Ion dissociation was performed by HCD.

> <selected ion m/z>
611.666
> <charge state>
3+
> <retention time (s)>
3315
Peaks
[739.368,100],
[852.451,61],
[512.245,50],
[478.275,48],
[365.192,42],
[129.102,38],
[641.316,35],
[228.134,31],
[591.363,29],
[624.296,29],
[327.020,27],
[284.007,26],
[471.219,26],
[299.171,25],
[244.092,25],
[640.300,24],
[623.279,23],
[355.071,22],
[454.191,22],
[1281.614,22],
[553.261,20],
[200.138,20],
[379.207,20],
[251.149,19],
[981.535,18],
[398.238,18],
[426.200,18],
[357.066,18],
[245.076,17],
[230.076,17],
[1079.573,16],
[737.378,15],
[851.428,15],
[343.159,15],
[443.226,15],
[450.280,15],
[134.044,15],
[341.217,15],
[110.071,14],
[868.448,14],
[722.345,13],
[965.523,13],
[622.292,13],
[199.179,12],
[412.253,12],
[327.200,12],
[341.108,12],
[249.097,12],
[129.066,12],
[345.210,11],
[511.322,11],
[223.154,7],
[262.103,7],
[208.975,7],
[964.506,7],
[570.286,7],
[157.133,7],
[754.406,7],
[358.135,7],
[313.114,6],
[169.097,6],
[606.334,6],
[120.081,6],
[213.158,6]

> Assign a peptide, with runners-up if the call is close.
GADNLVAINLIVQHIQD
Confidence: high
Runners-up: nothing close

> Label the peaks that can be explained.
ion	m/z
H immonium	110.07
b2	129.07
y1	134.04
internal NL-CO	200.14
internal LV	213.16
internal HI-CO	223.15
internal NL	228.13
internal DN	230.08
b3	244.09
y2-NH3	245.08
internal HI	251.15
y2	262.10
internal AIN	299.17
internal NLV	327.20
b4-NH3	341.11
internal INL	341.22
internal DNL	343.16
b4	358.14
internal VQH	365.19
internal QHI	379.21
internal NLVA	398.24
internal AINL	412.25
a5	443.23
b5-NH3	454.19
b5	471.22
internal IVQH	478.28
y4	512.25
b6-NH3	553.26
b6	570.29
y5-H2O	622.29
y5-NH3	623.28
b7-NH3	624.30
y5	640.30
y6-NH3	722.35
b8-NH3	737.38
y6	739.37
b8	754.41
b9-NH3	851.43
y7	852.45
b9	868.45
b10-NH3	964.51
b10	981.54
y9	1079.57